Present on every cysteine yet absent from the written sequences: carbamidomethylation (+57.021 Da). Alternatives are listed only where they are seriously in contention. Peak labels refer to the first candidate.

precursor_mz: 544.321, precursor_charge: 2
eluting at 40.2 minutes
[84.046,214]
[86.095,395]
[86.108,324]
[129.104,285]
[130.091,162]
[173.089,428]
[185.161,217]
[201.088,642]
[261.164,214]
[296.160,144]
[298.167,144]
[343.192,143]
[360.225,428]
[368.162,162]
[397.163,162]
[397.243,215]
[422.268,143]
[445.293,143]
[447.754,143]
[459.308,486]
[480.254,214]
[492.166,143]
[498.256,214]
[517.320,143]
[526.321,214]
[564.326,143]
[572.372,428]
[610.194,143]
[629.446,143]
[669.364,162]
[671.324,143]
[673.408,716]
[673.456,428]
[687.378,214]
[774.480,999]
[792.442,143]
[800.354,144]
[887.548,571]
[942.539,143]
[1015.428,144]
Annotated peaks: 261.164 y2 +NK, 360.225 y3 +V, 459.308 y4 +V, 572.372 y5 +L, 673.408 y6 +T, 774.480 y7 +T, 887.548 y8 +L, 201.088 b2 +EA, 129.104 y1-H2O, 130.091 y1-NH3, 343.192 y3-NH3, 296.160 b3-H2O, 498.256 b5-H2O, 173.089 a2, 84.046 imm(E-H2O), 86.095 imm(L/I)
Assignment: EALTTLVVNK (prob. 99%)
Monoisotopic mass: 1086.6285 Da | Cleavages seen: 7 of 9 | From protein: Chaperonin GroEL (groEL, P42383) | Species: Helicobacter pylori | Cleavage: one end was not made by the enzyme | Stretches of unproven order: E1-A2, N9-K10

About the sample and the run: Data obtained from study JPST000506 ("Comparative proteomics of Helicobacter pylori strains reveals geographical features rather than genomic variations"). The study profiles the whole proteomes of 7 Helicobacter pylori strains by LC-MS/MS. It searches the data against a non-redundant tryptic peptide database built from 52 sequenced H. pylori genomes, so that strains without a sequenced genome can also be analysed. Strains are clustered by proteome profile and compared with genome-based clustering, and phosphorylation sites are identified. Enzymatic digestion was performed using trypsin.